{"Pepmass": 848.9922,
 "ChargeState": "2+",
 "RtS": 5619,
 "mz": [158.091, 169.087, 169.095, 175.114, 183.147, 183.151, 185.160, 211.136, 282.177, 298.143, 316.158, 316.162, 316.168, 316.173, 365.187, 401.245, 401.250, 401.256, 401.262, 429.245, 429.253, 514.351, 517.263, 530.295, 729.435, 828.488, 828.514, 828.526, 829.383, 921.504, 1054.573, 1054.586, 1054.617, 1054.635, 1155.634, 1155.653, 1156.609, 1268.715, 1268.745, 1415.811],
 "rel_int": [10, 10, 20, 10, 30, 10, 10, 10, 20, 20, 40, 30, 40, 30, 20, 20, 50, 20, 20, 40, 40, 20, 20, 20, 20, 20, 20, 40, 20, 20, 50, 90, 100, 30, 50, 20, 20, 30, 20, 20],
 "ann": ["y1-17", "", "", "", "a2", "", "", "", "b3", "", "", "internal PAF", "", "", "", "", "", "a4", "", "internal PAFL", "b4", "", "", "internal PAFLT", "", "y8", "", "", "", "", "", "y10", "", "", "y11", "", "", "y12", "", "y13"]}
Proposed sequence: LPAFLTPEAVGVLVDR - 0.90
Calculated mass: 1695.9560 Da
Explained intensity: 37%
Bonds covered: 5 of 15

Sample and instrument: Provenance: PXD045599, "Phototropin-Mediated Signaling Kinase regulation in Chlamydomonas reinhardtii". The sample material stems from Chlamydomonas reinhardtii. Proteins were cut into peptides with trypsin. Spectra from TripleTOF 5600.